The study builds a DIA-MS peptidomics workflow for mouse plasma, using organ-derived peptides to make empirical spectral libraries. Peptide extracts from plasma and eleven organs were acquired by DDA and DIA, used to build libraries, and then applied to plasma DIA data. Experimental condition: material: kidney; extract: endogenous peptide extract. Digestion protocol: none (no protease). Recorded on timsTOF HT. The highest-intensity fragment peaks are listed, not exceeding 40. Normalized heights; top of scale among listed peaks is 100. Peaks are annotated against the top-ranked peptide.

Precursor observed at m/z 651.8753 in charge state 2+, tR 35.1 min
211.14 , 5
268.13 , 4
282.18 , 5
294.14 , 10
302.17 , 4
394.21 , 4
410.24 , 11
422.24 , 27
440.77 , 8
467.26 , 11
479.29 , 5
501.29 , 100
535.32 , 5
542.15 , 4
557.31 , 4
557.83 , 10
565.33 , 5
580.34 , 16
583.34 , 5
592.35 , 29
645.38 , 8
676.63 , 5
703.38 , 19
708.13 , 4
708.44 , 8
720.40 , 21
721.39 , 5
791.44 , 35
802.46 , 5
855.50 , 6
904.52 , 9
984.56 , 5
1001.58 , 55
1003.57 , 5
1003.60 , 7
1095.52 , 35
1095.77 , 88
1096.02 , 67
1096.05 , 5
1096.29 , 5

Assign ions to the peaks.
211.14 [internal LP]; 294.14 [y2]; 302.17 [b3]; 410.24 [internal PLAQ]; 422.24 [y3]; 467.26 [internal PLAQG]; 501.29 [y9++]; 535.32 [y4]; 557.83 [y10++]; 565.33 [b6-H2O]; 580.34 [internal PLAQGI]; 583.34 [b6]; 592.35 [y5]; 703.38 [y6-NH3]; 720.40 [y6]; 791.44 [y7]; 904.52 [y8]; 1001.58 [y9]

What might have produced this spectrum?
TSLPLAQGIKFQ
Estimated probability: 0.99